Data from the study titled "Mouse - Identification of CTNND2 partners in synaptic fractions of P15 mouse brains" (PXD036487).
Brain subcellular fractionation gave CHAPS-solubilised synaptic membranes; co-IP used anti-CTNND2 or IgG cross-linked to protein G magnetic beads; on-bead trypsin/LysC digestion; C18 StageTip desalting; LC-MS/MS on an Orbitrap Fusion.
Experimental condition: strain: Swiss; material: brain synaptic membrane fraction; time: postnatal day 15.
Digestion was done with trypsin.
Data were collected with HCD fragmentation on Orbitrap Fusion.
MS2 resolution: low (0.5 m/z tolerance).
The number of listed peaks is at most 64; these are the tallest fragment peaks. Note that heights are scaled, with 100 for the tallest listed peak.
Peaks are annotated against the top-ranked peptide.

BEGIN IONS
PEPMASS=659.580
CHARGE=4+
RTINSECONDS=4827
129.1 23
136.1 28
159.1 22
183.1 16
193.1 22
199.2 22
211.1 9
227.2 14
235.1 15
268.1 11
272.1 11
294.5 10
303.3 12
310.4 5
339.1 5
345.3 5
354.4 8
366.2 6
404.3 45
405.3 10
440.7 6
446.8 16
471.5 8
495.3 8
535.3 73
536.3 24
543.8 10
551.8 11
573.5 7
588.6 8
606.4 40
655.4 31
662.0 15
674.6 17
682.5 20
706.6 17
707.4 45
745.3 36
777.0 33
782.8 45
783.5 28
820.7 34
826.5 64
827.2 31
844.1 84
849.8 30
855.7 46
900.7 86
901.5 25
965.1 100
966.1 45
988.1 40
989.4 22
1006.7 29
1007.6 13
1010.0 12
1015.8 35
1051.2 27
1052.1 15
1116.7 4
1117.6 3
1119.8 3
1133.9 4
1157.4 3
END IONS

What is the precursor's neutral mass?
2634.291 Da, i.e. (m/z − 1.00728) × 4.

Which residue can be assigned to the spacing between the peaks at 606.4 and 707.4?
It works out to 101.0, which fits threonine (T) (residue mass 101.0).

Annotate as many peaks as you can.
965.1,b17++
900.7,b16++
844.1,b15++
535.3,y4+
826.5,y21+++
855.7,y22+++
404.3,y3+
782.8,y20+++
707.4,y6+
606.4,y5+
745.3,y19+++
1015.8,b18++
655.4,p-H2O++++
1006.7,b18-H2O++
1051.2,b19++
536.3,y4+ isotope
159.1,b2+
989.4,b9+
303.3,y2+
268.1,y4++
272.1,b3-H2O+
543.8,b10++ or y14-H2O+++
405.3,y3+ isotope
495.3,b9++
354.4,y6++
1116.7,b20++

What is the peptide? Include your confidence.
ASMLDISRDPLREMALETAMTQR
ID confidence: near certain, 99%

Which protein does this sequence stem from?
Tyrosine-protein phosphatase non-receptor type 13 (Ptpn13, Q64512), residues 502 to 524.

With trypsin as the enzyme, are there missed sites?
Yes; the enzyme missed 2, after R8 and R12.

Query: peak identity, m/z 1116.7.
m/z 1116.7 = b20++; the first 20 residues (ASMLDISRDPLREMALETAM), charge 2+.

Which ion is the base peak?
The ion observed at m/z 965.1 is b17++. It represents the first 17 residues (ASMLDISRDPLREMALE), charge 2+.